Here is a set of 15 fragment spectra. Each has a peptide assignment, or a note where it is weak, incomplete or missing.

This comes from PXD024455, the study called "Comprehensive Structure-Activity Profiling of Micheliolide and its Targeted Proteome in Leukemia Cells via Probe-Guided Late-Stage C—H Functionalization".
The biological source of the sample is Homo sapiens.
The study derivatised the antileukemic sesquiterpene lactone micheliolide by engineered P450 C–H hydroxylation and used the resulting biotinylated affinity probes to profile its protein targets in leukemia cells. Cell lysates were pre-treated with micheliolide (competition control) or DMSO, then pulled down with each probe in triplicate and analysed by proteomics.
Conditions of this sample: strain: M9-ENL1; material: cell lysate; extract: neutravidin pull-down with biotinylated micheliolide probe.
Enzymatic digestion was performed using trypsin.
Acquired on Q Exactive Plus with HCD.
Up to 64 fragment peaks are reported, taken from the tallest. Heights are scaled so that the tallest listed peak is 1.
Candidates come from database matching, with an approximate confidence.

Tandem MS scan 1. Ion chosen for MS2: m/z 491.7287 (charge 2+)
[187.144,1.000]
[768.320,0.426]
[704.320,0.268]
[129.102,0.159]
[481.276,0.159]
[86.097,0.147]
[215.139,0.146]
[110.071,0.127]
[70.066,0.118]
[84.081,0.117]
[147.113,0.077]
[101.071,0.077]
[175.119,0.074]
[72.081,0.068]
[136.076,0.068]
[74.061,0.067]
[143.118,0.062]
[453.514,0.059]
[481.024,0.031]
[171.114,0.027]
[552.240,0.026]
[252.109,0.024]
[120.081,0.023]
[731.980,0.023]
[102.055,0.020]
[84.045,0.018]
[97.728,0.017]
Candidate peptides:
#1 TLSEDDFR: 0.85
Mods: none
Protein: Sodium channel protein type 7 subunit alpha (SCN7A, Q01118)
Organism: Homo sapiens
Marked peaks:
187.144	a2
768.320	y6
86.097	imm(L/I)
215.139	b2
175.119	y1
74.061	a1
552.240	y4
120.081	imm(F)
102.055	imm(E)
84.045	imm(E-H2O)

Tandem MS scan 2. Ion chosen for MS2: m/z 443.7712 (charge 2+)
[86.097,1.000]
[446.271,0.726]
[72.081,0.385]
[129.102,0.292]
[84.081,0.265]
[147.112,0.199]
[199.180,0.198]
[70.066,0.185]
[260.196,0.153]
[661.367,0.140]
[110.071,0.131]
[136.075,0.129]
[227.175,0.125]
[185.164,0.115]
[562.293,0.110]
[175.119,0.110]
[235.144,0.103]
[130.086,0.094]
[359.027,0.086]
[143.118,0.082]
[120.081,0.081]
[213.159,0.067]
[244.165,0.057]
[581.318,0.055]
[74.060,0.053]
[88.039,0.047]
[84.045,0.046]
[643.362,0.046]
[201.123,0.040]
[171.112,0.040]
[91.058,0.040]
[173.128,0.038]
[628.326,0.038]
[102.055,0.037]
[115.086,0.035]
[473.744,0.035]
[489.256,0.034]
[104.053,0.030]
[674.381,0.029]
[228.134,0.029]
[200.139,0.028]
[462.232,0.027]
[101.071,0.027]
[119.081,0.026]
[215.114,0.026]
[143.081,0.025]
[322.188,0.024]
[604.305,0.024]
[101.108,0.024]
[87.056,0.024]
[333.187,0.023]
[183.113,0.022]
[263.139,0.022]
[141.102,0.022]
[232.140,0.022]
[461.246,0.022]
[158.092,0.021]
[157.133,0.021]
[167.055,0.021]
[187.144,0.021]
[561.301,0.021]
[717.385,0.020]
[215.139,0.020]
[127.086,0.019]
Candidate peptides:
#1 VLIVSNNK: 0.60
#2 VLERELK: 0.35
The fragments do not clearly separate these candidates.
Marked peaks (best match):
86.097	imm(L/I)
72.081	imm(V)
129.102	y1-H2O
84.081	imm(K-NH3)
147.112	y1
185.164	a2
130.086	y1-NH3
213.159	b2
674.381	y6
462.232	y4
101.108	imm(K)
87.056	imm(N)
561.301	y5

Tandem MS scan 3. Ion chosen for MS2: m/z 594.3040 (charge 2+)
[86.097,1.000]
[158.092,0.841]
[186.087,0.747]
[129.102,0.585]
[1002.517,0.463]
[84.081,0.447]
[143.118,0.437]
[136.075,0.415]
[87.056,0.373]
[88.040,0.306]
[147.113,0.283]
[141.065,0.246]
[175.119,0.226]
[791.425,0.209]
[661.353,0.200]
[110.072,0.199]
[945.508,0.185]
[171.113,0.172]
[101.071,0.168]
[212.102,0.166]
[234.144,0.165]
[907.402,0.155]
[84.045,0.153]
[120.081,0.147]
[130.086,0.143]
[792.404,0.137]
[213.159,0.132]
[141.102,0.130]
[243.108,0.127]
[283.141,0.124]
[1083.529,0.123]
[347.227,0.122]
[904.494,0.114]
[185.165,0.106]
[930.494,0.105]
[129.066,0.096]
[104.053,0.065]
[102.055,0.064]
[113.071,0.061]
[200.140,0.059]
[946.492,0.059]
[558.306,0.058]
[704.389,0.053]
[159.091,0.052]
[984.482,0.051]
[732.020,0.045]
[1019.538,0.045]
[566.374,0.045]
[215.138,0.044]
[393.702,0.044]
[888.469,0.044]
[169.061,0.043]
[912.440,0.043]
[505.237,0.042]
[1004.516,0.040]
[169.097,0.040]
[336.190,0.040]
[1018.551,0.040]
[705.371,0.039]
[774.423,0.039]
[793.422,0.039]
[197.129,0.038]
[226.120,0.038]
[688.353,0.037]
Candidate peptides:
#1 NAGGGGLENALSK: 0.99
Mods: none
Protein: Immunity-related GTPase family Q protein (IRGQ, Q8WZA9)
Organism: Homo sapiens
Marked peaks:
86.097	imm(L/I)
158.092	a2
186.087	b2
129.102	y1-H2O
1002.517	y11
84.081	imm(K-NH3)
143.118	internal-GL-CO
87.056	a1
147.113	y1
661.353	y6
945.508	y10
171.113	internal-GL
101.071	internal-AG-CO
234.144	y2
84.045	imm(E-H2O)
130.086	y1-NH3
243.108	b3
347.227	y3
129.066	internal-AG
102.055	imm(E)
888.469	y9
169.061	b2-NH3
774.423	y7

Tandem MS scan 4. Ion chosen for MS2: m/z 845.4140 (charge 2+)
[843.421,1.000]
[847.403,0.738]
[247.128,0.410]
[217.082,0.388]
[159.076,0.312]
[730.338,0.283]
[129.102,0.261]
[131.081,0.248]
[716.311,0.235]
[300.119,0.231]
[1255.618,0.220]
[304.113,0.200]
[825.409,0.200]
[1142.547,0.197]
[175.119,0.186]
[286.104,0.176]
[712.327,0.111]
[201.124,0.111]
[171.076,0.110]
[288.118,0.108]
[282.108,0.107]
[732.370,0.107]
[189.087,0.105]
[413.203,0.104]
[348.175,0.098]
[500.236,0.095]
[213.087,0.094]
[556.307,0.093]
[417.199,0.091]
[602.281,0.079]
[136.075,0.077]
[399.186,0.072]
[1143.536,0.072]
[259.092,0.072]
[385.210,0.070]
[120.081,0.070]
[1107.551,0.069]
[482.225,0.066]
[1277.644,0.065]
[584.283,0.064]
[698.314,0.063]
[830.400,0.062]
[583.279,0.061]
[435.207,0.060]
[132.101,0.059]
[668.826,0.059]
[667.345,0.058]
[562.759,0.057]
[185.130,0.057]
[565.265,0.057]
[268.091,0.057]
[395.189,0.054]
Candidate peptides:
#1 SAEEGKQIPDSLSTDL: 0.99
Mods: none
Protein: Dedicator of cytokinesis protein 2 (DOCK2, Q92608)
Organism: Homo sapiens
Marked peaks:
843.421	b8
847.403	y8
247.128	y2
217.082	internal-TD
159.076	b2
730.338	b7
131.081	a2
300.119	internal-PDS
1255.618	b12
304.113	internal-STD
825.409	b8-H2O
1142.547	b11
286.104	internal-STD-H2O
712.327	b7-H2O
201.124	internal-SL
171.076	internal-ST-H2O
288.118	b3
282.108	internal-PDS-H2O
189.087	internal-ST
413.203	b8-H2O++
348.175	y3
500.236	internal-PDSLS
213.087	internal-PD
417.199	y4-H2O
602.281	b6
259.092	internal-EE
435.207	y4
132.101	y1
562.759	b11-H2O++

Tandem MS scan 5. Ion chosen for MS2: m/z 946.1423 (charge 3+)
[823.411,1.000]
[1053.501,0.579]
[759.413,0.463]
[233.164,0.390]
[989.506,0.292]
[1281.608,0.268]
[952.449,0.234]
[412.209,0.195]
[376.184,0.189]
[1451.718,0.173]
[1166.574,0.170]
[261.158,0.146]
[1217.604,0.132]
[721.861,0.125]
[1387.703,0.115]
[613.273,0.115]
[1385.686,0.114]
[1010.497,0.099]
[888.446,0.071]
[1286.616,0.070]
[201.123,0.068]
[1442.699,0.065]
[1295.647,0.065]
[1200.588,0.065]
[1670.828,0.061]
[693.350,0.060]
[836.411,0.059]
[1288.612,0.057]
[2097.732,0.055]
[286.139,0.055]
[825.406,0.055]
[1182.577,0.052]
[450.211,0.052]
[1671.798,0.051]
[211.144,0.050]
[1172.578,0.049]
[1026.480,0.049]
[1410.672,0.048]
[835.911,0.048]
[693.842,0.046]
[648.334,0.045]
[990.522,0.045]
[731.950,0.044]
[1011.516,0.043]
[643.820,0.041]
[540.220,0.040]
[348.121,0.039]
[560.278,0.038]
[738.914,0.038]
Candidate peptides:
#1 FIDPLAKEEENVGIDITEPLYM[+15.9949]QR: 0.99
Mods: oxidation on M22
Protein: DNA replication licensing factor MCM4 (MCM4, P33991)
Organism: Homo sapiens
Marked peaks:
823.411	y6
1053.501	y8
759.413	y6-CH4SO
233.164	a2
989.506	y8-CH4SO
1281.608	y10
952.449	y7
412.209	y6++
376.184	b3
1451.718	y12
1166.574	y9
261.158	b2
1217.604	y10-CH4SO
721.861	b13++
613.273	y4
1385.686	b12
888.446	y15-H2O++
1286.616	b11
1442.699	b13
1670.828	b15
693.350	b12++
836.411	b15++ 13C
1288.612	y22++
286.139	internal-GID
1182.577	y20++
450.211	y3
211.144	internal-PL
1172.578	b10
1026.480	y17++
835.911	b15++
643.820	b11++

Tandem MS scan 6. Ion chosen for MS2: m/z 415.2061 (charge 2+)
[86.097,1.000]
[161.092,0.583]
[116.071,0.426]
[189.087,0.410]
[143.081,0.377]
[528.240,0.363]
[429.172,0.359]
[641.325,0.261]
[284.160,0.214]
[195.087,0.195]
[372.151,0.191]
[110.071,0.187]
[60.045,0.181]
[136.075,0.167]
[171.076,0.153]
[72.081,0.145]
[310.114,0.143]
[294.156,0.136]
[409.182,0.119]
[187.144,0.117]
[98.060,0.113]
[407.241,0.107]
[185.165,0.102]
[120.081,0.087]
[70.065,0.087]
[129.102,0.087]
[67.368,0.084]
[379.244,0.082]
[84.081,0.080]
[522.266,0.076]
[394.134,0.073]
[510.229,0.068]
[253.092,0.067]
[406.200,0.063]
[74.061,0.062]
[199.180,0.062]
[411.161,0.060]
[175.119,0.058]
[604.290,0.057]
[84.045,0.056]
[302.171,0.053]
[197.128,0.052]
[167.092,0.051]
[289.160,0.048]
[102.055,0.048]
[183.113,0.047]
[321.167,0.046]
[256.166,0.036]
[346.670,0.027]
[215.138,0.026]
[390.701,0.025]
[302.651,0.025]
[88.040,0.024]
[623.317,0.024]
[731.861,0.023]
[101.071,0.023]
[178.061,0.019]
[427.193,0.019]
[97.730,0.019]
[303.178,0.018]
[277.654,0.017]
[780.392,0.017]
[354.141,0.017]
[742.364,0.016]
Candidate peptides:
#1 STDHLEK: 0.55
Marked peaks:
86.097	imm(L/I)
161.092	a2
189.087	b2
641.325	y5
110.071	imm(H)
60.045	a1
171.076	b2-H2O
129.102	y1-H2O
84.081	imm(K-NH3)
406.200	precursor-H2O++
74.061	imm(T)
84.045	imm(E-H2O)
102.055	imm(E)
321.167	y5++
88.040	imm(D)
623.317	y5-H2O
354.141	internal-TDH
742.364	y6

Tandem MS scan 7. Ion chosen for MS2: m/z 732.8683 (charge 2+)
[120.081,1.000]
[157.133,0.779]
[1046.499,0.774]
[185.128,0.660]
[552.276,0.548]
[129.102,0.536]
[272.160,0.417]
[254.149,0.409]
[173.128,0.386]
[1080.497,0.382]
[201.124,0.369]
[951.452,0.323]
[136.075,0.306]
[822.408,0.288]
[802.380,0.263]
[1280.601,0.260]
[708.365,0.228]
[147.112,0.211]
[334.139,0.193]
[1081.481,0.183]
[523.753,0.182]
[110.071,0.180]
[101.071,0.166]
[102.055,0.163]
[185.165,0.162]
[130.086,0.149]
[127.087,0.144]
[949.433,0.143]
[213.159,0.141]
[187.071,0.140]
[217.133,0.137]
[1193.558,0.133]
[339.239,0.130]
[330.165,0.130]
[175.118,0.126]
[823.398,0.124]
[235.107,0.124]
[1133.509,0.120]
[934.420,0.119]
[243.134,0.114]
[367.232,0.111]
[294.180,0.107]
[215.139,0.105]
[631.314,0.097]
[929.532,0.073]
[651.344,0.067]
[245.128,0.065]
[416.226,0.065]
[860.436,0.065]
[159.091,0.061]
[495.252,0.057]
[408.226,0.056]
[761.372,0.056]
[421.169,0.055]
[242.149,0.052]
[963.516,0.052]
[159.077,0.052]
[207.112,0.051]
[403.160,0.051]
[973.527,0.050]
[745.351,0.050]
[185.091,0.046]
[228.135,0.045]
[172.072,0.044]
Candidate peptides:
#1 ALSLEENGVGSNFK: 0.99
Mods: none
Protein: Dedicator of cytokinesis protein 8 (DOCK8, Q8NF50)
Organism: Homo sapiens
Marked peaks:
120.081	imm(F)
157.133	a2
185.128	b2
552.276	y5
129.102	y1-H2O
272.160	b3
254.149	b3-H2O
173.128	internal-LS-CO
1080.497	y10
201.124	internal-LS
951.452	y9
822.408	y8
1280.601	y12
708.365	y7
147.112	y1
102.055	imm(E)
130.086	y1-NH3
330.165	internal-SLE
934.420	y9-NH3
243.134	internal-LE
367.232	b4-H2O
294.180	y2
215.139	internal-LE-CO
651.344	y6
495.252	y4
408.226	y3
172.072	internal-NG

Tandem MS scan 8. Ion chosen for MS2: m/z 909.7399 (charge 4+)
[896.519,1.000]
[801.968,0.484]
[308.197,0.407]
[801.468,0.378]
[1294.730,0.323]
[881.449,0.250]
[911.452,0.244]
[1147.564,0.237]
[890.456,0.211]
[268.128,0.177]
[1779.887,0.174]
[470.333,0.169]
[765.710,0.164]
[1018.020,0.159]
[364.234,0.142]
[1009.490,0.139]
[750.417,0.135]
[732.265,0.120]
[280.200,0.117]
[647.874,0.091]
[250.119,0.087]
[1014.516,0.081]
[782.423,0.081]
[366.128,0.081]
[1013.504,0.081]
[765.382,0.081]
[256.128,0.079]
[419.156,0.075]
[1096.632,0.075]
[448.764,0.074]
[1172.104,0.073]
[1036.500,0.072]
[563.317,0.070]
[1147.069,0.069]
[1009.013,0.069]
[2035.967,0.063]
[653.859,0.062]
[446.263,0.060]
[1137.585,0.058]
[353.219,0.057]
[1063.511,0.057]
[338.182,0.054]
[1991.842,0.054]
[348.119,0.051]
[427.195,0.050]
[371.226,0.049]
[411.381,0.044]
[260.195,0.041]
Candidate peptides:
#1 LIHTLDDRTQLWASEPGTPPLPTSLPSQNPILK: 0.90
Mods: none
Protein: Serrate RNA effector molecule homolog (SRRT, Q9BXP5)
Organism: Homo sapiens
Marked peaks:
896.519	y8
801.968	y15++ 13C
308.197	internal-PPL
801.468	y15++
1294.730	y12
881.449	b15-H2O++
890.456	b15++
1779.887	b15
470.333	y4
1018.020	b18++
364.234	b3
1009.490	b18-NH3++
647.874	y12++
782.423	b13++
256.128	internal-PGT
1096.632	y10
448.764	y8++
563.317	internal-PGTPPL
1009.013	b18-H2O++
653.859	b11++
427.195	internal-PSQN
260.195	y2

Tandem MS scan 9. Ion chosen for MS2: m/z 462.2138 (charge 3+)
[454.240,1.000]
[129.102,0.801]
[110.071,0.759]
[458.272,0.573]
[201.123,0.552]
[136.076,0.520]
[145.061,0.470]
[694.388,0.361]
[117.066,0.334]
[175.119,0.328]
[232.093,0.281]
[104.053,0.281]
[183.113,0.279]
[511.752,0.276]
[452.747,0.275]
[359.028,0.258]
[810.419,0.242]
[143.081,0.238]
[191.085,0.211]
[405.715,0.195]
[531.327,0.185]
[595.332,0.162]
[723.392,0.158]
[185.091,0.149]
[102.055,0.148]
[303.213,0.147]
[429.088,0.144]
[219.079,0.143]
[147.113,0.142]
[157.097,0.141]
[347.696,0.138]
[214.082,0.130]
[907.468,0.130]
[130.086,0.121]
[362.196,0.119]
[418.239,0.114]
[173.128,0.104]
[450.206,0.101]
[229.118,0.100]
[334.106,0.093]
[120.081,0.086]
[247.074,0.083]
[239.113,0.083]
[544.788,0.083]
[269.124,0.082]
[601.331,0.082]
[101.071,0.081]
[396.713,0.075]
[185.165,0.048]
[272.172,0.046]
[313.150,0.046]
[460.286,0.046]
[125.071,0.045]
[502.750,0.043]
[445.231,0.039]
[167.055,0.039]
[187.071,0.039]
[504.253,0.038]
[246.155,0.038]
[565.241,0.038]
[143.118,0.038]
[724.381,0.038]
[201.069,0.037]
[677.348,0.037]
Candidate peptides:
#1 SGSMDPSGAHPSVR: 0.99
Mods: none
Protein: KH domain-containing, RNA-binding, signal transduction-associated protein 1 (KHDRBS1, Q07666)
Organism: Homo sapiens
Marked peaks:
454.240	y9++
110.071	imm(H)
458.272	y4
145.061	b2
117.066	a2
175.119	y1
232.093	b3
104.053	imm(M)
511.752	y10++
810.419	y8
191.085	internal-SM-CO
405.715	y8++
595.332	y5
723.392	y7
185.091	internal-PS
219.079	internal-SM
157.097	internal-PS-CO
214.082	b3-H2O
907.468	y9
362.196	y7++
450.206	internal-PSGAH
334.106	internal-SMD
247.074	internal-MD
396.713	y8-H2O++
313.150	internal-PSGA
502.750	y10-H2O++
445.231	y9-H2O++
201.069	internal-SM-H2O

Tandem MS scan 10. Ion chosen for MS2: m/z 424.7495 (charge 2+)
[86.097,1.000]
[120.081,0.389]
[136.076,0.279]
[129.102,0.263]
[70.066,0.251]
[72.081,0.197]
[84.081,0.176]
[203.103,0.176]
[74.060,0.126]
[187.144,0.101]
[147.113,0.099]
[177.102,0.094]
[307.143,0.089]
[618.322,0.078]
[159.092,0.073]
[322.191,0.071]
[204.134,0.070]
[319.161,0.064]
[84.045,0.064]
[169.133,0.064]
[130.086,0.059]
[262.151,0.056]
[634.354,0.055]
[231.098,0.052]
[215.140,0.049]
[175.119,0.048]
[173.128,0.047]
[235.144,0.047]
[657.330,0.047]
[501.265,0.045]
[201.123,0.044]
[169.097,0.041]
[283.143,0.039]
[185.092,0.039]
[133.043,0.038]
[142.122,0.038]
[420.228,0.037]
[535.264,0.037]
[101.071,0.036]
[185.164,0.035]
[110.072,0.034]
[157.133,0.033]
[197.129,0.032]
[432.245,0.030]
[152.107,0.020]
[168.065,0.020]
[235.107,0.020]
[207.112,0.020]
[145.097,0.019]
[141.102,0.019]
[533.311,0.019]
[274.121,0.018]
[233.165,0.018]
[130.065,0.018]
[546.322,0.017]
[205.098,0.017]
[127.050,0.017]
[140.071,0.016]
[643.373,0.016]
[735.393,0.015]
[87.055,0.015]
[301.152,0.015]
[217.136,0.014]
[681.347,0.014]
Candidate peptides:
#1 LTTLLC[+57.0215]K: 0.98
Mods: carbamidomethylation on C6
Marked peaks:
86.097	imm(L/I)
129.102	y1-H2O
84.081	imm(K-NH3)
74.060	imm(T)
187.144	a2
147.113	y1
307.143	y2
130.086	y1-NH3
634.354	y5
215.140	b2
133.043	imm(C(cam))
420.228	y3
197.129	b2-H2O
533.311	y4

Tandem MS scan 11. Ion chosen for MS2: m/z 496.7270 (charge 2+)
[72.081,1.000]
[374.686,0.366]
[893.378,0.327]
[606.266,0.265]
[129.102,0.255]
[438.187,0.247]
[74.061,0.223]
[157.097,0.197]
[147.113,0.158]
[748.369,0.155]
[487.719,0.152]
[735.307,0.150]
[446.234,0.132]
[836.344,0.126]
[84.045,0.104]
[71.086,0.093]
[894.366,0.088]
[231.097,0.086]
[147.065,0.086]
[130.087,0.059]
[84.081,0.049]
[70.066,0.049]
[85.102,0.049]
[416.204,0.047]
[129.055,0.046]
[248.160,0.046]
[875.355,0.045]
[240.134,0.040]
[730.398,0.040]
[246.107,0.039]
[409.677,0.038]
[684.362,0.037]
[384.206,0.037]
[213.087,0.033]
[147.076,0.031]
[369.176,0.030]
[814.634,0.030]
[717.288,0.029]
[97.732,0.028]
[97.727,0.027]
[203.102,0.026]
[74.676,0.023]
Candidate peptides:
#1 VGTEC[+57.0215]GNQK: 0.99
Mods: carbamidomethylation on C5
Protein: Filamin-A (FLNA, P21333)
Organism: Homo sapiens
Marked peaks:
72.081	imm(V)
893.378	y8
606.266	y5
129.102	a2
438.187	y8-H2O++
74.061	imm(T)
157.097	b2
147.113	y1
487.719	precursor-H2O++
735.307	y6
446.234	y4
84.045	imm(E-H2O)
231.097	internal-TE
130.087	y1-NH3
84.081	imm(K-NH3)
240.134	b3-H2O
409.677	y7-H2O++
213.087	internal-TE-H2O
369.176	b4-H2O
203.102	internal-TE-CO

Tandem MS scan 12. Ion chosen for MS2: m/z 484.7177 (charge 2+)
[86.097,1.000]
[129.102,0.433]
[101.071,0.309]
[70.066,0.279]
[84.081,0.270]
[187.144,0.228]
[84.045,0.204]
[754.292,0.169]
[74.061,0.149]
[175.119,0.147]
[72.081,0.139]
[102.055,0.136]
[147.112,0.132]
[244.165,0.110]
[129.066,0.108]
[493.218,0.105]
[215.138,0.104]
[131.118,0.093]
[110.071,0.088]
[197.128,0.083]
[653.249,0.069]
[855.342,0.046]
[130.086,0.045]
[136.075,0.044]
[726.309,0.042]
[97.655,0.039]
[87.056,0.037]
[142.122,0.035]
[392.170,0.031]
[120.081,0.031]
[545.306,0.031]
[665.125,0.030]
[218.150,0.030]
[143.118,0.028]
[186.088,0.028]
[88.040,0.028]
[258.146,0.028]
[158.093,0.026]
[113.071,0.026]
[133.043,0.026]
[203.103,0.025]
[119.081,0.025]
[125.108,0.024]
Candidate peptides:
#1 LTTC[+57.0215]TGC[+57.0215]R: 0.99
Mods: carbamidomethylation on C4 and carbamidomethylation on C7
Protein: Zinc finger MYM-type protein 2 (ZMYM2, Q9UBW7)
Organism: Homo sapiens
Marked peaks:
86.097	imm(L/I)
187.144	a2
754.292	y6
74.061	imm(T)
175.119	y1
493.218	y4
215.138	b2
197.128	b2-H2O
653.249	y5
855.342	y7
392.170	y3
158.093	y1-NH3
133.043	imm(C(cam))

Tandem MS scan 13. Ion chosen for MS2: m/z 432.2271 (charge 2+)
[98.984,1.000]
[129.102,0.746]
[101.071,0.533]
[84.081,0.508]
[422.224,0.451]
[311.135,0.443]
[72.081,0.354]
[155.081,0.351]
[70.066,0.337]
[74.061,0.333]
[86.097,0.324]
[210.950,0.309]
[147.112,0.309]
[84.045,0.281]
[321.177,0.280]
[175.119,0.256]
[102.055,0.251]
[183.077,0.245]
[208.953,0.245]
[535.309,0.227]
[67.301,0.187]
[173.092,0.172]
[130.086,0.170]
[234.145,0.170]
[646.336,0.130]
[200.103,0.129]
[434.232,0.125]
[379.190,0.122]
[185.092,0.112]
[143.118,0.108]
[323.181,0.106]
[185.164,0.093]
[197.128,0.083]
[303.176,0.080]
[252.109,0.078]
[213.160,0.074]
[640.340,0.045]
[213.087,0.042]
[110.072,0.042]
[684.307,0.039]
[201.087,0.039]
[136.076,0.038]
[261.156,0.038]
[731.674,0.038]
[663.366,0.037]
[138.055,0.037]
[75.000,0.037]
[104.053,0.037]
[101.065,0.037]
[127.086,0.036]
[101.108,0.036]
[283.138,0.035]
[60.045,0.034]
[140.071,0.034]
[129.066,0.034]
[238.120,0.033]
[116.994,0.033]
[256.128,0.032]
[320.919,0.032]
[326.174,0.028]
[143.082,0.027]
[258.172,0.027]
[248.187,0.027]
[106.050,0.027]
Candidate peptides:
#1 EAQLTSSK: 0.99
Mods: none
Protein: DNA repair protein RAD50 (RAD50, Q92878)
Organism: Homo sapiens
Marked peaks:
129.102	y1-H2O
101.071	imm(Q)
84.081	imm(K-NH3)
422.224	y4
311.135	b3-H2O
74.061	imm(T)
86.097	imm(L/I)
147.112	y1
84.045	imm(E-H2O)
321.177	y3
102.055	a1
183.077	b2-H2O
535.309	y5
173.092	a2
130.086	y1-NH3
234.145	y2
646.336	y6-NH3
323.181	y6-H2O++
201.087	b2
663.366	y6
101.108	imm(K)
60.045	imm(S)

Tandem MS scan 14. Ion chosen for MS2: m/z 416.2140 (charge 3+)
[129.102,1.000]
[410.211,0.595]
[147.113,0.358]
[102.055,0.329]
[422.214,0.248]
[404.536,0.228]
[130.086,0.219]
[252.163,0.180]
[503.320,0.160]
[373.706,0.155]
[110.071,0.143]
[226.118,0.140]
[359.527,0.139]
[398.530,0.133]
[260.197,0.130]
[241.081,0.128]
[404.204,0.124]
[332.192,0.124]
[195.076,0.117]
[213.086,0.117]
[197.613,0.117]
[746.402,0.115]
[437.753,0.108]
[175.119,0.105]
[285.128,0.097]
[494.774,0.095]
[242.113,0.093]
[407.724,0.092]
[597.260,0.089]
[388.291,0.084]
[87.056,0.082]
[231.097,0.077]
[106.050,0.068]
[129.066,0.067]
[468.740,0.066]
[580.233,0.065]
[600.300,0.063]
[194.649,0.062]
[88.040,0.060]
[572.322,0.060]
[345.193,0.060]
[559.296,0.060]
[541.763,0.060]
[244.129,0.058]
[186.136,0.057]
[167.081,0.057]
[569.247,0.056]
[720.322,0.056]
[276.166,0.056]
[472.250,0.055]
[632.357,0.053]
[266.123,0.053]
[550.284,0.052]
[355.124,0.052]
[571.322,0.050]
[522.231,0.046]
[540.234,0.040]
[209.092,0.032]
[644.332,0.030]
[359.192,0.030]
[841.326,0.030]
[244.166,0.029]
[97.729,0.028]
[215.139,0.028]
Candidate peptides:
#1 EENKGGEDKLK: 0.99
Mods: none
Protein: 14-3-3 protein epsilon (YWHAE, P62258)
Organism: Homo sapiens
Marked peaks:
129.102	y1-H2O
410.211	precursor-H2O+++
147.113	y1
102.055	a1
130.086	y1-NH3
252.163	y4++
503.320	y4
373.706	y7++
260.197	y2
241.081	b2-H2O
746.402	y7
437.753	y8++
494.774	y9++
242.113	b4-H2O++
597.260	b6-H2O
388.291	y3
87.056	imm(N)
231.097	a2
194.649	y3++
88.040	imm(D)
345.193	y6++
559.296	y10++
541.763	b10-H2O++
244.129	internal-DK
186.136	y3-NH3++
632.357	y5
550.284	y10-H2O++
355.124	b3-H2O
841.326	b8-H2O

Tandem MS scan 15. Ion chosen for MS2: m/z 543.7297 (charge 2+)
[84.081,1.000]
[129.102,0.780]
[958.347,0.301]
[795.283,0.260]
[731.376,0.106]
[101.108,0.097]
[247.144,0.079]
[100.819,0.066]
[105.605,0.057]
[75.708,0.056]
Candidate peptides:
#1 KYC[+57.0215]EDESR: 0.90
Mods: carbamidomethylation on C3
Protein: Symplekin (SYMPK, Q92797)
Organism: Homo sapiens
Marked peaks:
84.081	imm(K-NH3)
958.347	y7
795.283	y6
101.108	a1